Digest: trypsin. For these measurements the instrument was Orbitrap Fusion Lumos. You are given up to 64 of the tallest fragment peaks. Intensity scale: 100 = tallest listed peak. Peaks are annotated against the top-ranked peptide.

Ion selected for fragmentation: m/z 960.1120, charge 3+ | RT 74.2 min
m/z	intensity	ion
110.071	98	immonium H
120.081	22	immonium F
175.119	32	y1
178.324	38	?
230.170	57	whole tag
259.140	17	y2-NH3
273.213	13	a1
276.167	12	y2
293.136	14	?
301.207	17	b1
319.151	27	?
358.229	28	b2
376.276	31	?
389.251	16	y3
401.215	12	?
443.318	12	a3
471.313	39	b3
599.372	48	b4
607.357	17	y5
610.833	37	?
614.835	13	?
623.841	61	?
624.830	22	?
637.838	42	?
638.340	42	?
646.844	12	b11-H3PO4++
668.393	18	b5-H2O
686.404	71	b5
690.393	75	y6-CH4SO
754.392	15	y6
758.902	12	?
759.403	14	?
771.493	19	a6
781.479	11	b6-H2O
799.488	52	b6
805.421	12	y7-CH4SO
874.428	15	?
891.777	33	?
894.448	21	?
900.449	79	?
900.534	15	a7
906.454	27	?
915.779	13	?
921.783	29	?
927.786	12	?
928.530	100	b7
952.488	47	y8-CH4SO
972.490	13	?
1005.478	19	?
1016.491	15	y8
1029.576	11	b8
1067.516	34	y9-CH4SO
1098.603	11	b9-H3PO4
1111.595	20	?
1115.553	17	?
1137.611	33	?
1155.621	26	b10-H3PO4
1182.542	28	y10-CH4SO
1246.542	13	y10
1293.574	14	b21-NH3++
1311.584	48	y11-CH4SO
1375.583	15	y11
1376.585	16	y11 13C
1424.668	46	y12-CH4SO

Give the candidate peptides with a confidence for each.
1. [+229.1629]-AGLQSLETS[+79.9663]GHLEDDFDM[+15.9949]FALTR: 0.95